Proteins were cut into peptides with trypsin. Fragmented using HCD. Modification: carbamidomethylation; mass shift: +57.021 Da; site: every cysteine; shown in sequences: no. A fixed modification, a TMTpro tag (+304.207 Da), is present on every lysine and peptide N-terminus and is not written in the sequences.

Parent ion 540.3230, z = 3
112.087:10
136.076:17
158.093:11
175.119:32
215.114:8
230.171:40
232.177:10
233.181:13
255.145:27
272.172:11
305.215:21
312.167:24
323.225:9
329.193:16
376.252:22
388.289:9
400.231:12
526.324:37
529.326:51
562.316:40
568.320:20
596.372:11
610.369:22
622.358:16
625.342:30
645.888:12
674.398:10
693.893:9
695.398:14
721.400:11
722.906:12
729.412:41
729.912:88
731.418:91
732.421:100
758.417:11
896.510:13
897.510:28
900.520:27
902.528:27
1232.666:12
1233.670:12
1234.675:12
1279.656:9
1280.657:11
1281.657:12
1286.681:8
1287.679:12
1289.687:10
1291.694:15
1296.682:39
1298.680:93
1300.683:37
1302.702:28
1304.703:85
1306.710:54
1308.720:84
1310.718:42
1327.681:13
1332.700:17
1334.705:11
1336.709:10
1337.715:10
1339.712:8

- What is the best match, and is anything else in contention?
  1) AADKGPAAGPR [99%]

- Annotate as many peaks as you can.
  112.09 imm(R-17)
158.09 y1-17
175.12 y1
255.15 y2-17
272.17 y2
305.22 whole tag
312.17 y3-17
329.19 y3
376.25 b1
400.23 y4
526.32 b5(2+)
529.33 y8(2+)
562.32 b3
568.32 y6
610.37 b7(2+)
622.36 y10(2+)
625.34 y7
645.89 b8(2+)
674.40 b9(2+)

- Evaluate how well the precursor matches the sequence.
  The computed m/z is 540.3222; the error is therefore +1.5 ppm.

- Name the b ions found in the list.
  b1, b3, b5, b7, b8 and b9.

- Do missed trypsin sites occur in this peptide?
  The peptide has 1, after K4.

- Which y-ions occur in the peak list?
  y1, y2, y3, y4, y6, y7, y8 and y10.